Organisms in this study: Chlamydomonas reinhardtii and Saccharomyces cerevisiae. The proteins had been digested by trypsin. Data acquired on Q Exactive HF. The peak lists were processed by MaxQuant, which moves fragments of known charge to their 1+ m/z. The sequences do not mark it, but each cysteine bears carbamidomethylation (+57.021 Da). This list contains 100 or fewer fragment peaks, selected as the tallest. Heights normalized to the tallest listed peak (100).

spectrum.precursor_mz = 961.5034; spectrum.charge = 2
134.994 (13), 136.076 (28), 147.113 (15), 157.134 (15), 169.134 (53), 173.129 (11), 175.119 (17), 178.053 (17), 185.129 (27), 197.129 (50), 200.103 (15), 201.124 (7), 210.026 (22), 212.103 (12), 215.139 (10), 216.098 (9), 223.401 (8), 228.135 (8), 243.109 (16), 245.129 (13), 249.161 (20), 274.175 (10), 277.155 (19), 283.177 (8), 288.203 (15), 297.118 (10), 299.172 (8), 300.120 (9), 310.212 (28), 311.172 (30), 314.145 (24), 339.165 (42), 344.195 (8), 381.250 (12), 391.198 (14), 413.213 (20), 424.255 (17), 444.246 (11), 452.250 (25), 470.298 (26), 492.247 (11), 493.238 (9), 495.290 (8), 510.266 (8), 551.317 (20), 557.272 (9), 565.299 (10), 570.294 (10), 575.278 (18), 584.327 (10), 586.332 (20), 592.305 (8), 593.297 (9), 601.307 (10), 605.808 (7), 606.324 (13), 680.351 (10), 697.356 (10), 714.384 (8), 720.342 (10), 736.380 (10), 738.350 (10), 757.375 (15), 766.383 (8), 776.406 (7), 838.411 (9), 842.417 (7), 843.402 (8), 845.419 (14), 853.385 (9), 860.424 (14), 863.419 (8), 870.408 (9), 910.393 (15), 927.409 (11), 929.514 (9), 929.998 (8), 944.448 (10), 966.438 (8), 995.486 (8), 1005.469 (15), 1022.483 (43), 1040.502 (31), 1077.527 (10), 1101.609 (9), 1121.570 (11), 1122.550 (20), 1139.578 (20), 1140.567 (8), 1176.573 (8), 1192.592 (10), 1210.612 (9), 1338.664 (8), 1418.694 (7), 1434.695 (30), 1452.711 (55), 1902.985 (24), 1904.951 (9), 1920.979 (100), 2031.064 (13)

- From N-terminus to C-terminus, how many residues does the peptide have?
  Length: 18 residues.

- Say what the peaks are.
  y3 +LAA 274.175 | y5 +PV 470.298 | b2 +YL 277.155 | b3 +N 391.198 | b4 +T 492.247 | b5 +T 593.297 | b7 +YN 870.408 | b8 +G 927.409 | b9 +I 1040.502 | b10 +V 1139.578 | b11 +A 1210.612 | b12 +Q 1338.664 | b13 +N 1452.711 | b5-18 575.278 | b6-18 738.350 | b7-17 853.385 | b8-17 910.393 | b9-18 1022.483 | b10-18 1121.570 | b10-17 1122.550 | b11-18 1192.592 | b13-18 1434.695 | a2 249.161 | a5 565.299 | VAQ internal 299.172 | PVL internal 310.212 | NPV internal 311.172 | AQN internal 314.145 | PVLA internal 381.250 | VAQN internal 413.213 | NPVL internal 424.255 | immonium Y 136.076

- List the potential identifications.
  * YLNTTYNGIVAQNPVLAA (confidence 99%)